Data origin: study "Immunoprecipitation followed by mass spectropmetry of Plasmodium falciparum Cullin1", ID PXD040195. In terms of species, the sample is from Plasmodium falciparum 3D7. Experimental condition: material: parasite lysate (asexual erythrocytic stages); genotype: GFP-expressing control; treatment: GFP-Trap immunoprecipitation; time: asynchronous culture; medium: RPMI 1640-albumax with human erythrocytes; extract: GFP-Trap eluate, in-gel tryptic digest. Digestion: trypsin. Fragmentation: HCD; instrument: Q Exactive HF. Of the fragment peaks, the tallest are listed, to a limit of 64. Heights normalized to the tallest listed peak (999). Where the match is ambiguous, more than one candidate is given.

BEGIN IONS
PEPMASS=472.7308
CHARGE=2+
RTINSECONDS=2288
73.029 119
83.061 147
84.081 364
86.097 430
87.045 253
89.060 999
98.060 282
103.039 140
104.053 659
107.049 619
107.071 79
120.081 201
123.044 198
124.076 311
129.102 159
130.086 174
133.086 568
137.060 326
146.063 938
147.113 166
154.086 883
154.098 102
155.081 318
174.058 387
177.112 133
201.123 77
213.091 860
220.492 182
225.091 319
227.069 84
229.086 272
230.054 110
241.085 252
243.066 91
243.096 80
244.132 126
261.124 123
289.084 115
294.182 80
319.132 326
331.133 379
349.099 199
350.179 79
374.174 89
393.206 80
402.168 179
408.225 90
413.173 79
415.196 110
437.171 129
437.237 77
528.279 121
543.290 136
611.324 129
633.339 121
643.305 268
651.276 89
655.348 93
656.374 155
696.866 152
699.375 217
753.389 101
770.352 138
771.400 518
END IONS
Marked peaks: y1 147.113, y2 294.182, y3 408.225, y6 771.400, b1 174.058, b3 374.174, b5 651.276, y1-H2O 129.102, y1-NH3 130.086, y6-H2O 753.389, a1 146.063, imm. K-NH3 84.081, imm. L/I 86.097, imm. M 104.053, imm. F 120.081
Candidates, best first:
1) (+42.01)-MISYNFK (prob. 0.98)
Matched intensity: 28% | Bond coverage: 5 of 6 | From protein: Stevor (PF3D7_0832600, A0A143ZW11) | Observed mass: 943.447 Da